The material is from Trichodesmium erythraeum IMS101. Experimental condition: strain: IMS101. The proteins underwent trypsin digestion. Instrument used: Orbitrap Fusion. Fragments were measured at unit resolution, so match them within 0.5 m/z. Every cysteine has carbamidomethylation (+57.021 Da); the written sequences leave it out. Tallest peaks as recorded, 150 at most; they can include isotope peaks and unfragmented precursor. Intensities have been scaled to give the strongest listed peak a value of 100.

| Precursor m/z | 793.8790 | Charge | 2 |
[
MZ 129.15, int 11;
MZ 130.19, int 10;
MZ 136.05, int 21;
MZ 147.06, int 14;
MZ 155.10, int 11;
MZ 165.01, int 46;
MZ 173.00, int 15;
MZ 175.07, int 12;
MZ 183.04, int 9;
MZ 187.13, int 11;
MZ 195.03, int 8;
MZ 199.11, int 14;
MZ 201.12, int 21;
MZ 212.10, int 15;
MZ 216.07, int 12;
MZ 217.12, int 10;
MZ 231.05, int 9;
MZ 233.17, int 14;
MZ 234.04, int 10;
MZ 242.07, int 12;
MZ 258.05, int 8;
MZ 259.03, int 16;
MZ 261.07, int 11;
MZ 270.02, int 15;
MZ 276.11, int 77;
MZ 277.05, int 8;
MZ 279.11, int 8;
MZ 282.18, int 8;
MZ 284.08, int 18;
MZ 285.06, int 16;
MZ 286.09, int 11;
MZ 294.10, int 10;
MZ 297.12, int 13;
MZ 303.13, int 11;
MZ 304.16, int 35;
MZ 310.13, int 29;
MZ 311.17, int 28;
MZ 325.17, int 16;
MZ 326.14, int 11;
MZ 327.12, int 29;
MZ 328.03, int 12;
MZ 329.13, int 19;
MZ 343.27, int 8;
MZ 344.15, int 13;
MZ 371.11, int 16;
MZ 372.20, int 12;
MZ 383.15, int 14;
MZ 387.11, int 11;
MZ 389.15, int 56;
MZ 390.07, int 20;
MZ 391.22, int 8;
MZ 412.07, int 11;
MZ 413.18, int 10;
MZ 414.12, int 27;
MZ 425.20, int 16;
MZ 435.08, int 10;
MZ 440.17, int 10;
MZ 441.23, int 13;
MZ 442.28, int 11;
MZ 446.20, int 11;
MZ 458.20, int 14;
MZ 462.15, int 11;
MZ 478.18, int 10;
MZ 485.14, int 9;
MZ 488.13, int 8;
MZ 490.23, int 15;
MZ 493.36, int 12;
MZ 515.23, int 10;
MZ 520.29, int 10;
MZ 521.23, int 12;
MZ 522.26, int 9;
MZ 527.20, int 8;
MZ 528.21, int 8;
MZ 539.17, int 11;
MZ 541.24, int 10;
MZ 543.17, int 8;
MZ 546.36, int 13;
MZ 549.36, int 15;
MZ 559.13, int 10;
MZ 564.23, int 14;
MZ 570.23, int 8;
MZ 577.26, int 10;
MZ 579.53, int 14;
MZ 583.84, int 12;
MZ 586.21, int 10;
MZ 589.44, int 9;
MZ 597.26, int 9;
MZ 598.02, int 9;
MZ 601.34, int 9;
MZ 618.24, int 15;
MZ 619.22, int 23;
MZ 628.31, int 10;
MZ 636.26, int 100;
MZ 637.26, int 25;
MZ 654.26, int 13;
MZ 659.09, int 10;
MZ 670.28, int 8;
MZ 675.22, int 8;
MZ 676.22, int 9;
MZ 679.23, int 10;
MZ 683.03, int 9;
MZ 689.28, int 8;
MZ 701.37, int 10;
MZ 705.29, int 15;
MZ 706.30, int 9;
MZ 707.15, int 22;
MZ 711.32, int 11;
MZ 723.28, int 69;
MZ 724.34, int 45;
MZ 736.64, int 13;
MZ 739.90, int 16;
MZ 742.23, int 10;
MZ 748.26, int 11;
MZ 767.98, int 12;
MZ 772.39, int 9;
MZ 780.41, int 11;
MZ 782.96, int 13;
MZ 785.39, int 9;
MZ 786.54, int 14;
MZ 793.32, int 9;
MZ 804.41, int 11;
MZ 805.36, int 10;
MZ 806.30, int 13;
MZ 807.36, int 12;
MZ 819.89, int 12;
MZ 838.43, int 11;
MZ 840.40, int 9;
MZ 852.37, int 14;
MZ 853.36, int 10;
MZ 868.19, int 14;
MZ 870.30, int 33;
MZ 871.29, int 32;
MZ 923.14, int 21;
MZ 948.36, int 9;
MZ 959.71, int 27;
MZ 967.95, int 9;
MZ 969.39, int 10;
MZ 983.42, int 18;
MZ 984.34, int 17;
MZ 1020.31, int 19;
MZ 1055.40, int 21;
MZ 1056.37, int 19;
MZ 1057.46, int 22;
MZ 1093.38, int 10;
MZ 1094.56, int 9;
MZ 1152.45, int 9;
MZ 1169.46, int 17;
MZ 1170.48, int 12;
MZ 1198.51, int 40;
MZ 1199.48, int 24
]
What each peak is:
147.06 → y1 +K
310.13 → y2 +Y
425.20 → y3 +D
539.17 → y4 +N
636.26 → y5 +P
723.28 → y6 +S
870.30 → y7 +F
983.42 → y8 +L
1198.51 → y10 +SQ
276.11 → b2 +M(ox)Q
389.15 → b3 +I
521.23 → y4-H2O
618.24 → y5-H2O
619.22 → y5-NH3
258.05 → b2-H2O
259.03 → b2-NH3
371.11 → b3-H2O
458.20 → b4-H2O
586.21 → b5-H2O
136.05 → imm. Y
390.07 → b3 13C
637.26 → y5 13C
1199.48 → y10 13C
Assignment: M(ox)QISQLFSPNDYK
Certainty: confident, 99%
Explained intensity: 29%
Taxon: Trichodesmium erythraeum
Observed mass: 1585.743 Da
Order taken from the database: M1-Q2, S4-Q5